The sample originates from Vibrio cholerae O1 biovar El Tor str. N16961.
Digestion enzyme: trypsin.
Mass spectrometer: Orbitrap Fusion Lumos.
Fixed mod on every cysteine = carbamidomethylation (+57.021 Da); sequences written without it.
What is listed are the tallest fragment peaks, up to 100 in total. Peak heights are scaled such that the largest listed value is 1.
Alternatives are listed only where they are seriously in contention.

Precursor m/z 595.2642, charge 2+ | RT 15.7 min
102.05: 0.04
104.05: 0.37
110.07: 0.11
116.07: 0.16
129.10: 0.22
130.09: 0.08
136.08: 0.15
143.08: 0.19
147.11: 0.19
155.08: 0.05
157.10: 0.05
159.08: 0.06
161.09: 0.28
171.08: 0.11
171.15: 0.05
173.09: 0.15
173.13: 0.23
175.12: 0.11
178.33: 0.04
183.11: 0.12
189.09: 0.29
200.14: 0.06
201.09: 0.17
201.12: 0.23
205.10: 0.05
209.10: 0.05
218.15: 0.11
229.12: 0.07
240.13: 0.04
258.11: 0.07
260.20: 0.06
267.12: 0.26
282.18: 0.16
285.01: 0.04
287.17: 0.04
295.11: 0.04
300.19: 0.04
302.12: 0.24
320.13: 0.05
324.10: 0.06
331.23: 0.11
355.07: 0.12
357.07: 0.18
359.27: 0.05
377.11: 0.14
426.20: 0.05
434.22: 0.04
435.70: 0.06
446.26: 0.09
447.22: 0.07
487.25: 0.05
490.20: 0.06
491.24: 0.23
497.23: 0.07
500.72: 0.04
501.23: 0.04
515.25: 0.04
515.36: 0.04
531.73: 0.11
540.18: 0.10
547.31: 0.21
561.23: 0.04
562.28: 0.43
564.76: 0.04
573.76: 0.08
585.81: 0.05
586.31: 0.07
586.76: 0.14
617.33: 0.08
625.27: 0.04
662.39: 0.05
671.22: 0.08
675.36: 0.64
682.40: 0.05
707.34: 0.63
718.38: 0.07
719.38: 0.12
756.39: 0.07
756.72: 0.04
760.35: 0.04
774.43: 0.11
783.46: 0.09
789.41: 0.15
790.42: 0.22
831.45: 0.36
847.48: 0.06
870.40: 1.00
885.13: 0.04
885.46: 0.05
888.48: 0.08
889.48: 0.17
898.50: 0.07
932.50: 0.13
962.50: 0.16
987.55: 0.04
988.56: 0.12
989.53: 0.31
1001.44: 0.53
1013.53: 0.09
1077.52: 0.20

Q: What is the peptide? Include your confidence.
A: STMYCTDIAK
Estimated confidence: 99%

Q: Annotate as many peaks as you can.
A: Imm-M (104.05); y(1)-18 (129.10); y(1)-17 (130.09); Imm-Y (136.08); y(1) (147.11); a(2) (161.09); b(2)-18 (171.08); b(2) (189.09); y(2)-18 (200.14); y(2)-17 (201.12); y(2) (218.15); b(3)-18 (302.12); b(3) (320.13); y(3) (331.23); int(CTD) (377.11); y(7)^2 (435.70); y(4) (446.26); int(CTDI) (490.20); y(8)^2 (501.23); int(YCTD) (540.18); y(5) (547.31); precursor-17^2 (586.76); y(6) (707.34); y(7) (870.40); y(8) (1001.44)
Likely interfering peptide: VTVVATGIGNEK (2+, m/z 594.33): b(3) (300.19); y(4) (447.22); y(6) (617.33); y(7) (718.38); y(8) (789.41); y(9) (888.48); y(10) (987.55)